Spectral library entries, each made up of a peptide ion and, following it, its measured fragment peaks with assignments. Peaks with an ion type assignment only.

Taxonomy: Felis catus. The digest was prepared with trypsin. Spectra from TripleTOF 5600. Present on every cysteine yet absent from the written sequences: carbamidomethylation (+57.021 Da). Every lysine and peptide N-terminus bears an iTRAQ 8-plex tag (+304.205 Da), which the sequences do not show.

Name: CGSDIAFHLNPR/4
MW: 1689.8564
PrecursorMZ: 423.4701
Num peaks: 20
110.07 77 imm. H
133.04 54 imm. C(cam)
175.12 42 y1
242.08 36 int GSD-H2O
255.15 38 y2-NH3
260.08 15 int GSD
272.17 50 y2
323.18 13 y8+++
356.17 43 int AFH
365.19 16 int HLN
369.19 25 y3-NH3
386.21 39 y3
398.22 17 int FHL
481.29 16 y4-H2O
499.30 100 y4
522.26 13 b2
636.35 25 y5
783.42 41 y6
854.47 27 y7
967.55 14 y8
ID confidence: 99%

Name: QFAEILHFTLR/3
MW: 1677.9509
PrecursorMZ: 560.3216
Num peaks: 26
110.07 55 imm. H
175.12 35 y1
219.11 9 int FA
251.15 22 int LH
271.18 12 y2-NH3
285.14 32 int HF
389.25 17 y3
405.27 13 a1
433.27 100 b1
518.31 10 y4-H2O
519.28 7 y4-NH3
536.32 71 y4
552.34 16 a2
580.33 43 b2
623.38 14 a3
651.39 16 b3
673.38 91 y5
780.42 64 b4
786.45 24 y6
893.51 27 b5
899.56 12 y7
1006.58 12 b6
1010.59 9 y8-H2O
1028.61 7 y8
1099.61 9 y9
1246.68 9 y10
ID confidence: 99%

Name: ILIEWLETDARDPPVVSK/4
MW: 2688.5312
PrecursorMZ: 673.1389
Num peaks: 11
159.09 78 imm. W
390.30 15 a1
418.30 70 b1
451.32 30 y1
531.38 100 b2
538.34 48 y2
637.43 13 y3
644.47 24 b3
773.51 60 b4
880.46 12 b12++
959.57 15 b5
ID confidence: 99%

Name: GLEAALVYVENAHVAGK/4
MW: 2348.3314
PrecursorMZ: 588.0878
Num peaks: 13
110.07 45 imm. H
136.08 73 imm. Y
362.23 54 b1
451.32 54 y1
475.32 29 b2
508.34 35 y2
562.35 27 y3-NH3
579.37 100 y3
604.35 67 b3
678.45 38 y4
696.39 20 y10++
746.44 80 b5
859.51 35 b6
ID confidence: 99%